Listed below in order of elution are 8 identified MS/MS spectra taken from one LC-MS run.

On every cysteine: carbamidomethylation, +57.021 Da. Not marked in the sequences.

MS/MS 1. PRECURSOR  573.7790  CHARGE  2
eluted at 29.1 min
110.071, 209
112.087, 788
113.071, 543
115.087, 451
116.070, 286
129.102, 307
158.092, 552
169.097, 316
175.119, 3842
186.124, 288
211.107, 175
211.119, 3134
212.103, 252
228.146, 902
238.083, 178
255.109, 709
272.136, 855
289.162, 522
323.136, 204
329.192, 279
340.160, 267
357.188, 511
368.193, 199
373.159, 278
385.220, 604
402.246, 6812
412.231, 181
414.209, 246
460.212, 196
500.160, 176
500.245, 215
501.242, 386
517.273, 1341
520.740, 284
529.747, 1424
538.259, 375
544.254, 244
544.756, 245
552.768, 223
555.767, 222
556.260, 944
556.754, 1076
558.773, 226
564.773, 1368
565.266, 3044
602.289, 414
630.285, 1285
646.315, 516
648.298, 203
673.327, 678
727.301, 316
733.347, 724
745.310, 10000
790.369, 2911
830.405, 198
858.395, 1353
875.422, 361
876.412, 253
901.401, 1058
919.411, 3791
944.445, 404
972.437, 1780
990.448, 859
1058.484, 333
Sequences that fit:
1. AREGSEDLNR - 99%
Modifications: none
Precursor mass error: +0.8 ppm
Source protein: uroporphyrinogen-III C-methyltransferase (cobA, A0A857DLD4)
Taxon: Dehalobacter restrictus
Observed mass: 1145.543 Da
Order not fixed by the main ion series: none
Annotation: y1 at 175.119, y2 at 289.162, y3 at 402.246, y4 at 517.273, y5 at 646.315, y6 at 733.347, y7 at 790.369, y8 at 919.411, y8++ at 460.212, y9++ at 538.259, b2 at 228.146, b3 at 357.188, b4 at 414.209, b5 at 501.242, b6 at 630.285, b7 at 745.310, b7++ at 373.159, b8 at 858.395, b9 at 972.437, y1-NH3 at 158.092, y2-NH3 at 272.136, y3-NH3 at 385.220, y4-NH3 at 500.245, y8-H2O at 901.401, y9-NH3 at 1058.484, y9-NH3++ at 529.747, b2-NH3 at 211.119, b3-NH3 at 340.160, b7-H2O at 727.301, a3 at 329.192, a6 at 602.289, a8 at 830.405, a9 at 944.445, precursor-H2O++ at 564.773, precursor-NH3++ at 565.266, imm(R-NH3) at 112.087

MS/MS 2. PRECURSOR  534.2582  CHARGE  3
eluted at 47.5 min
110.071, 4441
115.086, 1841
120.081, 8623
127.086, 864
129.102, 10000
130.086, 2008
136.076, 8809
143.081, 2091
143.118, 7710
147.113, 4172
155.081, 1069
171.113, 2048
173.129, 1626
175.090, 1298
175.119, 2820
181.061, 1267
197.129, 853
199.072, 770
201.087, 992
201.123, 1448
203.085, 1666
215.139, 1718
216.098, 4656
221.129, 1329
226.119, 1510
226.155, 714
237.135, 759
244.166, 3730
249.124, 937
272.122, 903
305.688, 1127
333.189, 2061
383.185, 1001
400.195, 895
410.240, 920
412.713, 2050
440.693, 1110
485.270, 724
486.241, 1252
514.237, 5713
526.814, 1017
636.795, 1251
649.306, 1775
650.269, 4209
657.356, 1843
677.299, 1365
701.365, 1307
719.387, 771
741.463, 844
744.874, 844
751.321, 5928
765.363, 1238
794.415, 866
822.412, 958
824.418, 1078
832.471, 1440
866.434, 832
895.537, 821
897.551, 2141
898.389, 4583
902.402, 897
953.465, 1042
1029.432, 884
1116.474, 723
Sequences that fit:
1. SQIGVDVDHNYEPK - 90%
Modifications: none
Precursor mass error: -0.1 ppm
Source protein: DNA topoisomerase 1 (topA, A0A857DIM6)
Taxon: Dehalobacter restrictus
Observed mass: 1599.753 Da
Order not fixed by the main ion series: S1-Q2, G4-V5, D6-V7, D8-E12
Annotation: y1 at 147.113, y2 at 244.166, y7 at 902.402, y11++ at 636.795, b2 at 216.098, b5 at 485.270, y1-H2O at 129.102, y1-NH3 at 130.086, y2-H2O at 226.155, b2-NH3 at 199.072, GVD internal at 272.122, imm(H) at 110.071, imm(Y) at 136.076

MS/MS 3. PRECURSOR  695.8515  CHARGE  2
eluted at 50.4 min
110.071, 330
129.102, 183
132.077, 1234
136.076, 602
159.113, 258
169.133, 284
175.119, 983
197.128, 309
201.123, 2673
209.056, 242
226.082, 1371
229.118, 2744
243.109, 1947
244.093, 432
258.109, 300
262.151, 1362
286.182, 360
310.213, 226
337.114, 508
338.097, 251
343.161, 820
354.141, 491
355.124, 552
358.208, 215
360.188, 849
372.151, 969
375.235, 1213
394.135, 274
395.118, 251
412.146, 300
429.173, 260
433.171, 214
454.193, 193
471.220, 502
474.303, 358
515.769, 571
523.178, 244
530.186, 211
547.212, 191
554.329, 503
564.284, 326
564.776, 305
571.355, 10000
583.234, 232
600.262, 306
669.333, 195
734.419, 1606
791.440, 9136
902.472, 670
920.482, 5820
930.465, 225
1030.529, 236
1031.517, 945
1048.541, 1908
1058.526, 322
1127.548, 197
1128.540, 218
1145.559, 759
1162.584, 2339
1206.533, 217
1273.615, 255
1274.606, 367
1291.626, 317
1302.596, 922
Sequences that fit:
1. VENQEGYPVLSR - 99%
Modifications: none
Precursor mass error: -0.3 ppm
Source protein: 4-hydroxy-3-methylbut-2-enyl diphosphate reductase (ispH, A0A857DK34)
Taxon: Dehalobacter restrictus
Observed mass: 1389.688 Da
Order not fixed by the main ion series: none
Annotation: y1 at 175.119, y2 at 262.151, y3 at 375.235, y4 at 474.303, y5 at 571.355, y6 at 734.419, y7 at 791.440, y8 at 920.482, y9 at 1048.541, y10 at 1162.584, y11 at 1291.626, b2 at 229.118, b3 at 343.161, b4 at 471.220, b5 at 600.262, y3-NH3 at 358.208, y5-NH3 at 554.329, y8-H2O at 902.472, y9-H2O at 1030.529, y9-NH3 at 1031.517, y9-H2O++ at 515.769, y10-NH3 at 1145.559, y11-H2O at 1273.615, y11-NH3 at 1274.606, b4-NH3 at 454.193, b5-NH3 at 583.234, a2 at 201.123, PV-CO internal at 169.133, PV internal at 197.128, EN-H2O internal at 226.082, NQ internal at 243.109, EN internal at 244.093, QE internal at 258.109, PVL internal at 310.213, ENQ-H2O internal at 354.141, ENQ internal at 372.151, NQEG internal at 429.173, imm(Y) at 136.076

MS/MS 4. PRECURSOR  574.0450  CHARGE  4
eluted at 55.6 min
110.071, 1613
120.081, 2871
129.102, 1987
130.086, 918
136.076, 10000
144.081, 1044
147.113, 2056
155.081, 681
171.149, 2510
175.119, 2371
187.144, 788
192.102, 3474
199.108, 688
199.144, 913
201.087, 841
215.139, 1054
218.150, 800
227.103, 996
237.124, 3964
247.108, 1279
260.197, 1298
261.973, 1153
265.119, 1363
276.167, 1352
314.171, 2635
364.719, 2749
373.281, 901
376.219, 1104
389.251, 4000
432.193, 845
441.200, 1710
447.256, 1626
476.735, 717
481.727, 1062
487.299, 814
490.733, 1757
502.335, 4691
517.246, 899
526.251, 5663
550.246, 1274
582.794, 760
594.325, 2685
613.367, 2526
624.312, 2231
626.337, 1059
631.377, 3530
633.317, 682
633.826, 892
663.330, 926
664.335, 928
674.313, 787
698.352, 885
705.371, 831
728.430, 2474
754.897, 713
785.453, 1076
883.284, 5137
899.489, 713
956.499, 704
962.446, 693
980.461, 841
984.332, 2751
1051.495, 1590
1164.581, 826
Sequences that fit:
1. ASAHFEHTVAITENGPEILTR - 99%
Modifications: none
Precursor mass error: +0.5 ppm
Source protein: Methionine aminopeptidase (map, A0A857DEH7)
Taxon: Dehalobacter restrictus
Observed mass: 2292.151 Da
Order not fixed by the main ion series: A1-T8
Annotation: y1 at 175.119, y2 at 276.167, y3 at 389.251, y4 at 502.335, y5 at 631.377, y6 at 728.430, y6++ at 364.719, y7 at 785.453, y8 at 899.489, b8++ at 441.200, b9 at 980.461, b9++ at 490.733, b10 at 1051.495, b10++ at 526.251, b11 at 1164.581, b11++ at 582.794, b12++ at 633.317, y5-H2O at 613.367, b8-H2O++ at 432.193, b9-H2O at 962.446, b9-H2O++ at 481.727, b10-H2O++ at 517.246, b12-H2O++ at 624.312, GP internal at 155.081, IT-CO internal at 187.144, PE-CO internal at 199.108, IT internal at 215.139, PE internal at 227.103, imm(H) at 110.071, imm(F) at 120.081

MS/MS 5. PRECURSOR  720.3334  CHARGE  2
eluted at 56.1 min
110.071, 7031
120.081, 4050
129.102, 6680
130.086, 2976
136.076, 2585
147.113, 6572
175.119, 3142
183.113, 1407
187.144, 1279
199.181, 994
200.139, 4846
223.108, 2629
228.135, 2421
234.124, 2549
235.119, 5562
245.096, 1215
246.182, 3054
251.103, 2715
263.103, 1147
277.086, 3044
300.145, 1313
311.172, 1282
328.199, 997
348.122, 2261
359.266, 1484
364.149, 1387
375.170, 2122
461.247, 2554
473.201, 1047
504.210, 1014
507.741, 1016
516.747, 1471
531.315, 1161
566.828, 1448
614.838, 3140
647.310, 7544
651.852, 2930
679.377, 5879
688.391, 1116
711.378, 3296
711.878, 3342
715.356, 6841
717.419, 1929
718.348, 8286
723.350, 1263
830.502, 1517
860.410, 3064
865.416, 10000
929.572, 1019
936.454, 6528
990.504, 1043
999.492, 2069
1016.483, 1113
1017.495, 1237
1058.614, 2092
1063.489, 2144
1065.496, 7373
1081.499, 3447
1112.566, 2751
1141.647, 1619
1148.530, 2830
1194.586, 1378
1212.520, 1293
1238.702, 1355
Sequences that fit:
1. NLM(ox)EAFAGESQAR - 99%
Modifications: oxidation on M3
Precursor mass error: +0.8 ppm
Source protein: Rubrerythrin family protein (GQ588_04790, A0A857DHP0)
Taxon: Dehalobacter restrictus
Observed mass: 1438.652 Da
Order not fixed by the main ion series: N1-L2, G8-E9, S10-A12
Annotation: y1 at 175.119, y4 at 461.247, y6 at 647.310, y7 at 718.348, y8 at 865.416, y9 at 936.454, y10 at 1065.496, y11 at 1212.520, b2 at 228.135, b3 at 375.170, b4 at 504.210, y11-CH4SO at 1148.530, b3-CH4SO at 311.172, a2 at 200.139, M(ox)EA internal at 348.122, imm(F) at 120.081

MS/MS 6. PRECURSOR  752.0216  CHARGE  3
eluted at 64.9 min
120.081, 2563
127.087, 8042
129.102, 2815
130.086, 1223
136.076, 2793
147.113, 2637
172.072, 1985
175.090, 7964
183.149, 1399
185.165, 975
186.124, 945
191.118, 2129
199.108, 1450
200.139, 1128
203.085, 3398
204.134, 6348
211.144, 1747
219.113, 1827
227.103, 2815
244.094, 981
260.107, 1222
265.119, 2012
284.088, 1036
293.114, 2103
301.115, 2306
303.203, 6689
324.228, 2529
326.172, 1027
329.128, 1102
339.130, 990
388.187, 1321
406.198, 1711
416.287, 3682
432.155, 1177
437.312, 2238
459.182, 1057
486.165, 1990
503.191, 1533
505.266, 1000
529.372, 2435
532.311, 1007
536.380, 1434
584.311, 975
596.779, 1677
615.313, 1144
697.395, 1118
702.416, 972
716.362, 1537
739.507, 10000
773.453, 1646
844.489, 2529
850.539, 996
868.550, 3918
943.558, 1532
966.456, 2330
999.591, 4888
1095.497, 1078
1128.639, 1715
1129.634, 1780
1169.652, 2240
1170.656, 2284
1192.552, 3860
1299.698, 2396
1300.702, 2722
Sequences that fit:
1. EYLVVGTDNAPESYTGYFTK - 90%
Modifications: none
Precursor mass error: -2.1 ppm
Source protein: NH(3)-dependent NAD(+) synthetase (nadE, A0A857DGP3)
Taxon: Dehalobacter restrictus
Observed mass: 2253.043 Da
Order not fixed by the main ion series: E1-Y2, V5-A10, S13-Y14, G16-T19
Annotation: y1 at 147.113, y5 at 615.313, y6 at 716.362, y8 at 966.456, y9 at 1095.497, y10 at 1192.552, y10++ at 596.779, b2 at 293.114, b3 at 406.198, b4 at 505.266, y1-H2O at 129.102, y1-NH3 at 130.086, b3-H2O at 388.187, a2 at 265.119, imm(F) at 120.081, imm(Y) at 136.076
Probable co-eluting peptide: AMGNEMEPILIVGK, 2+, precursor 751.39. Ions: b2 at 203.085, y2 at 204.134, b3 at 260.107, y3 at 303.203, y4 at 416.287, b5 at 503.191, y5 at 529.372, y7 at 739.507, y8 at 868.550, y9 at 999.591, y10 at 1128.639, y12 at 1299.698

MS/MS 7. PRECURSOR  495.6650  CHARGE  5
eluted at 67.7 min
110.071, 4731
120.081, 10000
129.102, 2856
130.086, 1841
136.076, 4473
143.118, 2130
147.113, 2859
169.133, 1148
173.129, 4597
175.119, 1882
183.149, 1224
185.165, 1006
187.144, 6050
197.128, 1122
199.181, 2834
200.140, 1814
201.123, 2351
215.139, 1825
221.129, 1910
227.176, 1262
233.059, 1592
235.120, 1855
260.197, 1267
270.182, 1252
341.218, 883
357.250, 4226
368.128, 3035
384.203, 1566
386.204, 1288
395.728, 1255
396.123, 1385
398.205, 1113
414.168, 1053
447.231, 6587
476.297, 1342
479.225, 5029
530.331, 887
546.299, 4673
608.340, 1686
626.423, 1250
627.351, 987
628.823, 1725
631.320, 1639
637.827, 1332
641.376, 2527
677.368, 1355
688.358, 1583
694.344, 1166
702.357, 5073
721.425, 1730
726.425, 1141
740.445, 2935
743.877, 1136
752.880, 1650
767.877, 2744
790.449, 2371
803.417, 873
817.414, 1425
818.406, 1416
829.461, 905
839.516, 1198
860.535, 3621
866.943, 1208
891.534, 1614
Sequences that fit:
1. TFRPEFLNRVDEMVVFHPLK - 90%
Modifications: none
Precursor mass error: -2.2 ppm
Source protein: AAA domain-containing protein (GQ588_02575, A0A857DFM6)
Taxon: Dehalobacter restrictus
Observed mass: 2473.289 Da
Order not fixed by the main ion series: T1-E5, F6-D11, F16-H17
Annotation: y1 at 147.113, y2 at 260.197, y3 at 357.250, y5 at 641.376, y6 at 740.445, y7 at 839.516, b5 at 631.320, b11++ at 688.358, b12++ at 752.880, b13++ at 818.406, y1-H2O at 129.102, y1-NH3 at 130.086, y4-H2O at 476.297, b12-H2O++ at 743.877, a2 at 221.129, VFH internal at 384.203, imm(H) at 110.071, imm(F) at 120.081

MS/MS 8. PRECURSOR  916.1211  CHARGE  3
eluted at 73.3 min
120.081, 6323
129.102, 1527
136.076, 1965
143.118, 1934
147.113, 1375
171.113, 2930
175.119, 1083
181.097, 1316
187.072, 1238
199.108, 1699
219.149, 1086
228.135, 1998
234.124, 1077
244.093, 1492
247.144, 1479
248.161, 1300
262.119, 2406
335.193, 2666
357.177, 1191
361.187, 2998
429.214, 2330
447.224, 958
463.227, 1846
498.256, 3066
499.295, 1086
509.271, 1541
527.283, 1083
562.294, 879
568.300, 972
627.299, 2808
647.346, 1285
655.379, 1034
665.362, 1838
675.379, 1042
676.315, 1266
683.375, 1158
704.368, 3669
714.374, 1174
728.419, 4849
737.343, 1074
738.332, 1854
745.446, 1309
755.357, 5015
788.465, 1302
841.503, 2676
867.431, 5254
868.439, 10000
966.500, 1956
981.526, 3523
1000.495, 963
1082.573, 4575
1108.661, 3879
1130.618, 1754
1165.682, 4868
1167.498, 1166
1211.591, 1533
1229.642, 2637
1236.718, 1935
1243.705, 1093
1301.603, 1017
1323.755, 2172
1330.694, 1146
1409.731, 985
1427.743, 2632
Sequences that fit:
1. GLGEGLGVTDTMTSPTFTLIQEYSTK - 99%
Modifications: none
Precursor mass error: -0.1 ppm
Source protein: tRNA threonylcarbamoyladenosine biosynthesis protein TsaE (tsaE, A0A857DLI3)
Taxon: Dehalobacter restrictus
Observed mass: 2745.341 Da
Order not fixed by the main ion series: G1-L2, G5-L6, G7-V8, T9-T11, M12-S14
Annotation: y1 at 147.113, y2 at 248.161, y3 at 335.193, y4 at 498.256, y5 at 627.299, y6 at 755.357, y7 at 868.439, y8 at 981.526, y9 at 1082.573, y10 at 1229.642, y11 at 1330.694, y12 at 1427.743, y12++ at 714.374, b2 at 171.113, b3 at 228.135, b4 at 357.177, b6 at 527.283, b8 at 683.375, b11 at 1000.495, y1-H2O at 129.102, y6-H2O at 737.343, y6-NH3 at 738.332, y12-H2O at 1409.731, b6-H2O at 509.271, b8-H2O at 665.362, b14-H2O at 1301.603, a2 at 143.118, a8 at 655.379, PT-H2O internal at 181.097, GE internal at 187.072, PT internal at 199.108, GEG internal at 244.093, PTFT internal at 447.224, imm(F) at 120.081, imm(Y) at 136.076
Probable co-eluting peptide: MGGTYLQAESEIAAINMVYGASSAGVR, 3+, precursor 916.11. Ions: y1 at 175.119, y7 at 647.346, y8 at 704.368, y9 at 867.431, y10 at 966.500, b11 at 1167.498, y12 at 1211.591

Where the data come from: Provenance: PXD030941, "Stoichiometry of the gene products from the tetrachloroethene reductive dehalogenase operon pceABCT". The origin of the sample is Dehalobacter restrictus. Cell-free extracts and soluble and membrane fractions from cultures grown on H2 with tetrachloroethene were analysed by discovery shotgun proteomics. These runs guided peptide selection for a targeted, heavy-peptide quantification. The peptides result from digestion with trypsin. The fragmentation method was HCD, and the measurements were made on Orbitrap Exploris 480.